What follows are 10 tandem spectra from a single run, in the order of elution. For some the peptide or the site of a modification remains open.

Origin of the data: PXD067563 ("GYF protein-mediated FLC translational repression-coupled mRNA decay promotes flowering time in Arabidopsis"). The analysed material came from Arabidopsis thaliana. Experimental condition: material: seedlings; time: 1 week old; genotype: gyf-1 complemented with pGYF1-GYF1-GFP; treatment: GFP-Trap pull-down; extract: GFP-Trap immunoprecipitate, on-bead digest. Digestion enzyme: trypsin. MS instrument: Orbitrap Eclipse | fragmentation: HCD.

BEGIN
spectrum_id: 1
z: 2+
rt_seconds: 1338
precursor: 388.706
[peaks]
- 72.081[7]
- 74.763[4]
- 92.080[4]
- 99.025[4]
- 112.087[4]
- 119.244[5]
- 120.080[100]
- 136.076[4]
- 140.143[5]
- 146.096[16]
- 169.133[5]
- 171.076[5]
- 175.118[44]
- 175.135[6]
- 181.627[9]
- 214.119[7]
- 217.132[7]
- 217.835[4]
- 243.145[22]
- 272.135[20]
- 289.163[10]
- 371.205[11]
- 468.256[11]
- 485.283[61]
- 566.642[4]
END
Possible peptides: no confident match

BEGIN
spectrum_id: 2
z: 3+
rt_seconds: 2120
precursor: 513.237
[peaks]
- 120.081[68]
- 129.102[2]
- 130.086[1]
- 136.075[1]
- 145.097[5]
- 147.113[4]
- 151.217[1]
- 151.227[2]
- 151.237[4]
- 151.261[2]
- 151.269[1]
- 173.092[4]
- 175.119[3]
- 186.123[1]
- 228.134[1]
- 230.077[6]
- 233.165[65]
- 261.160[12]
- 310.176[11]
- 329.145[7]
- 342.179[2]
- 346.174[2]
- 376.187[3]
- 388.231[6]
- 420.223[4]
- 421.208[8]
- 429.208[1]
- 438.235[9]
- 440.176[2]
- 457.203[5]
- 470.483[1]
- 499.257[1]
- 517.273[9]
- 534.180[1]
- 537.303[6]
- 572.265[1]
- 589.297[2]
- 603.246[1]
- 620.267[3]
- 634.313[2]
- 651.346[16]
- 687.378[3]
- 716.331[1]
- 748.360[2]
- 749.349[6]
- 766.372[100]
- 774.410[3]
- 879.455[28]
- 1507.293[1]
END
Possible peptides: unidentified
Part of the spectrum fits: FLDNVQYK/2 at m/z 513.77, with y1 147.11, b2 261.16, y2 310.18, b3 376.19, y3 438.24, y4 537.30, b5 589.30, y5 651.35, y6 766.37, y7 879.46

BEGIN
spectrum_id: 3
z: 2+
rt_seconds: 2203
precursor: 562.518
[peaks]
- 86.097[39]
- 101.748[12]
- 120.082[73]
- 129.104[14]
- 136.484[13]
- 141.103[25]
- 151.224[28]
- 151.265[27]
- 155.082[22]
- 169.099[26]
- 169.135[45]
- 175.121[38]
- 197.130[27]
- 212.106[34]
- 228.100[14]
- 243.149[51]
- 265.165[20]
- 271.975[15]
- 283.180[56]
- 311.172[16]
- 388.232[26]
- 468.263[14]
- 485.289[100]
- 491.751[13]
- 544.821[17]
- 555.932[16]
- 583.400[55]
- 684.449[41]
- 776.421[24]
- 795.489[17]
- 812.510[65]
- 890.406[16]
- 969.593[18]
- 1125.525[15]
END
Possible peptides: unknown

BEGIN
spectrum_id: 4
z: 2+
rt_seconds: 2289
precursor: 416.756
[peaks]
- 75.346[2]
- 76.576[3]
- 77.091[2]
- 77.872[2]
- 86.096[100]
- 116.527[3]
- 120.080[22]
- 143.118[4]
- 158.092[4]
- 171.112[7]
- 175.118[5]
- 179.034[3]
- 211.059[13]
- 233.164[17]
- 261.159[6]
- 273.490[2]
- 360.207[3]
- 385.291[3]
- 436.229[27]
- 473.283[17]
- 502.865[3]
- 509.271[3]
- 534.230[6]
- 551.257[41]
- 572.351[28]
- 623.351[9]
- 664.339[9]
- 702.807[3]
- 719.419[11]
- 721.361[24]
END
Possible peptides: {"IFVGGLAR": "40%", "LFVGGLAR": "40%"}
These differ only by I and L, which have the same mass.
Peak assignments under the best match:
imm(L/I)	86.10
imm(F)	120.08
internal GL-CO	143.12
y1-NH3	158.09
internal GL	171.11
y1	175.12
a2	233.16
b2	261.16
y5	473.28
y6	572.35
y7	719.42

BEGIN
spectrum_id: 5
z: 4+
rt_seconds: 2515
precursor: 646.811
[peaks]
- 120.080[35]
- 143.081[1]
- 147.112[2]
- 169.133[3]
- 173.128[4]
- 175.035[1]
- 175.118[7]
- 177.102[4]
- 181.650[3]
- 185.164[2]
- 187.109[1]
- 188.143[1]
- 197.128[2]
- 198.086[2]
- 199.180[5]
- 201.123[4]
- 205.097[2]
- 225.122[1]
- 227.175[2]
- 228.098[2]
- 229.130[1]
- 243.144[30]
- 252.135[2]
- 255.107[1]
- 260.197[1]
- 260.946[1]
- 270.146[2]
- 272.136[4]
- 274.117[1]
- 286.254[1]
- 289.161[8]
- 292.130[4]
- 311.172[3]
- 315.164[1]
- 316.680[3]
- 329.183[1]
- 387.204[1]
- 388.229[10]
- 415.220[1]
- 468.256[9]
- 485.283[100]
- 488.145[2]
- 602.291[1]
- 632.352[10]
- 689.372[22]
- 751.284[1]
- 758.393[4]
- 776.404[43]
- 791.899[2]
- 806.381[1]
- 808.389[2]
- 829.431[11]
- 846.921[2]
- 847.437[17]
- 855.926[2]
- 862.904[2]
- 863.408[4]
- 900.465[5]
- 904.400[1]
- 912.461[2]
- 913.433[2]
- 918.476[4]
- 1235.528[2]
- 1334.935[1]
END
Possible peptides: no confident match

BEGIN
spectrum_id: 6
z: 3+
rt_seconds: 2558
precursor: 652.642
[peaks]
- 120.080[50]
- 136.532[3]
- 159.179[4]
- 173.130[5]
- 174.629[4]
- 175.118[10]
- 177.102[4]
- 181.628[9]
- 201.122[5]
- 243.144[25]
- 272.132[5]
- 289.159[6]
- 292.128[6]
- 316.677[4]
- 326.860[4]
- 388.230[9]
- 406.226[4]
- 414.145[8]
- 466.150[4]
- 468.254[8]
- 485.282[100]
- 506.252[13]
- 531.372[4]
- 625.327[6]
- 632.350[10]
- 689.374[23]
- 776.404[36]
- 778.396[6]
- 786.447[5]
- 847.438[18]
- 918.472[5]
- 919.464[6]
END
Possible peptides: unknown

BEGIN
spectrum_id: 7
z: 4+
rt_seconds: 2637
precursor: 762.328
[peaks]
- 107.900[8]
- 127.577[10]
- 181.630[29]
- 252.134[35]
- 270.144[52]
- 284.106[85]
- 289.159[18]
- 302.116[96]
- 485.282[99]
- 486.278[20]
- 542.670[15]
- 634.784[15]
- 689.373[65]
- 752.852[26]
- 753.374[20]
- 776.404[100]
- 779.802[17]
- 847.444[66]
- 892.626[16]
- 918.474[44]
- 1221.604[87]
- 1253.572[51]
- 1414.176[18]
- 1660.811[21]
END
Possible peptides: no reliable match

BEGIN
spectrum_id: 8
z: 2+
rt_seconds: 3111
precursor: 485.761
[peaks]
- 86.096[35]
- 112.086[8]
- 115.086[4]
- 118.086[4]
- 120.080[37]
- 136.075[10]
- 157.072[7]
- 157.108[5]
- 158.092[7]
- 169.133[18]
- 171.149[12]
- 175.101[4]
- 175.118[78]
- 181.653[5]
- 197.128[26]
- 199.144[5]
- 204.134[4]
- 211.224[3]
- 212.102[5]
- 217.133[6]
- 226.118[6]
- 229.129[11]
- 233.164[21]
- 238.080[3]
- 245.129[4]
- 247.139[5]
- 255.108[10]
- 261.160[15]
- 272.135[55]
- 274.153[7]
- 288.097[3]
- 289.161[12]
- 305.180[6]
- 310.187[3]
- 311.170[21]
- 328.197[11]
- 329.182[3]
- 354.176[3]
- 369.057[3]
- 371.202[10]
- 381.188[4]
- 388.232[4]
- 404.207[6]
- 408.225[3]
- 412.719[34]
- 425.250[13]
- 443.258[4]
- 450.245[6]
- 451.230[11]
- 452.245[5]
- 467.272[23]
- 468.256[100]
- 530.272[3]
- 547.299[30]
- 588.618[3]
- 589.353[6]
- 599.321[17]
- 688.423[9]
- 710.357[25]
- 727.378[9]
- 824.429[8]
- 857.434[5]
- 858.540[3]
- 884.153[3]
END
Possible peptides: {"IFYPFAGR": "80%"}
Peak assignments:
imm(L/I)	86.10
imm(R-NH3)	112.09
imm(F)	120.08
imm(Y)	136.08
y1-H2O	157.11
y1-NH3	158.09
y1	175.12
a2	233.16
b2	261.16
y5^2	274.15
y4	450.25
y5-NH3	530.27
y5	547.30
y6	710.36
y7	857.43
Probable co-eluting peptide: FPQFFTGK/2 at m/z 486.25, with y2 204.13, b2 245.13, y3 305.18, y5 599.32, y6 727.38, y7 824.43

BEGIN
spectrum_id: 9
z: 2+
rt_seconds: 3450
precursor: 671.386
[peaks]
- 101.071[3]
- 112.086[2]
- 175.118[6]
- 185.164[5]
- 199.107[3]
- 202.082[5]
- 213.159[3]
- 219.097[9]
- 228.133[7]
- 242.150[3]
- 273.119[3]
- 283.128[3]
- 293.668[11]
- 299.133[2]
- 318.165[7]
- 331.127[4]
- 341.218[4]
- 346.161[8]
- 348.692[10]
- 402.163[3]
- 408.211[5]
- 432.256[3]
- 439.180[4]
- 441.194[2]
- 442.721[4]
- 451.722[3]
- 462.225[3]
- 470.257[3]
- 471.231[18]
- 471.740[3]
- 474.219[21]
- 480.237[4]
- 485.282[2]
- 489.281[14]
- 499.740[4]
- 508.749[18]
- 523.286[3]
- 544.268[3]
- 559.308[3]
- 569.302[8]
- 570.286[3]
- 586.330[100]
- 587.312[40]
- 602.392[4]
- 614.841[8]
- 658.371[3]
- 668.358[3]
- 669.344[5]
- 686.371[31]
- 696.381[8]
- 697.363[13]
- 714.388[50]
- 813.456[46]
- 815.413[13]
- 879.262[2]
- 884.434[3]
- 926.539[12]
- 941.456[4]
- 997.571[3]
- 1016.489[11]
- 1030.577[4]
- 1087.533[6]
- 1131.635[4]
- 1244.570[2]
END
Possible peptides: no peptide assigned

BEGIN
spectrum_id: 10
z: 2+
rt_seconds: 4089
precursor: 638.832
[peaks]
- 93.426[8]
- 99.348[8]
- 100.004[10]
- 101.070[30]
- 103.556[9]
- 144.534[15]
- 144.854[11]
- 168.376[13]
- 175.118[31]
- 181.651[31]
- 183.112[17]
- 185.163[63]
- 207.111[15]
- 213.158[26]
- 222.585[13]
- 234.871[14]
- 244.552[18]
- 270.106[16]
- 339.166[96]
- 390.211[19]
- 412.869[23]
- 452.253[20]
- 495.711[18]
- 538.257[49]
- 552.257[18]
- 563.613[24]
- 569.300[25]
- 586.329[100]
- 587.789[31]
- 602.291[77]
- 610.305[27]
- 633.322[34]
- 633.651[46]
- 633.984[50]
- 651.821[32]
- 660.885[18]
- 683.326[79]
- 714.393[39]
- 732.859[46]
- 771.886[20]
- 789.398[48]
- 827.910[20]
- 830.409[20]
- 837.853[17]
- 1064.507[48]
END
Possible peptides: {"IVSFLDPDGWK": "55%"}
Peak assignments:
a2	185.16
b2	213.16
y3	390.21
y5	602.29
y7	830.41
y9	1064.51